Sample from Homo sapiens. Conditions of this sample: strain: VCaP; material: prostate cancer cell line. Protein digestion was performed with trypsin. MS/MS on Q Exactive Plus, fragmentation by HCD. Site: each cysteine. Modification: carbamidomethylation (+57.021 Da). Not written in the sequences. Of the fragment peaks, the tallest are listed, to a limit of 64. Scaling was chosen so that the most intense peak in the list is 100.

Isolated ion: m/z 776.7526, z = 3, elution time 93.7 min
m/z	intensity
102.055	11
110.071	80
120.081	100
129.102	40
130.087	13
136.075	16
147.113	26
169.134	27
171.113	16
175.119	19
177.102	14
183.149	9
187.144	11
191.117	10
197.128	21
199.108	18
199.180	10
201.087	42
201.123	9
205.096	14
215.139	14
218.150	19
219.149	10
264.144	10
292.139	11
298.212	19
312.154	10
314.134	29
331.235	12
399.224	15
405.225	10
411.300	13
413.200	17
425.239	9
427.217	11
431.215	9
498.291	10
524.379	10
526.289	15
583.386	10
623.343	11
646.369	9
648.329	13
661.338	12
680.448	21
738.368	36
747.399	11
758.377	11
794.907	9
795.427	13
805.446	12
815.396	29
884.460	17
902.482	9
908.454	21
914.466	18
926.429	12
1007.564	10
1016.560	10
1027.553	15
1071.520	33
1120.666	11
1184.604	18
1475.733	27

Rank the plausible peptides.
{"VPTDLTLLPGHLYMMSEVLAK": "firm, 99%"}

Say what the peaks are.
immonium E 102.055
immonium H 110.071
y1-H2O 129.102
y1-NH3 130.087
immonium Y 136.075
y1 147.113
a2 169.134
b2 197.128
y2-NH3 201.123
y2 218.150
internal PGH 292.139
internal PTD 314.134
y3 331.235
internal LPGH 405.225
b4 413.200
internal PTDL 427.217
internal TDLT 431.215
a5 498.291
b5 526.289
y6 646.369
y11^2 661.338
y13^2 738.368
y14^2 794.907
y8 908.454
b10 1007.564
y9 1071.520
y10 1184.604
y13 1475.733

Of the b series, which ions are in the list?
b2, b4, b5 and b10.

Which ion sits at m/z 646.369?
At m/z 646.369: y6, corresponding to the last 6 residues (SEVLAK), charge 1+.

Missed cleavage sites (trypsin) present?
No site was missed.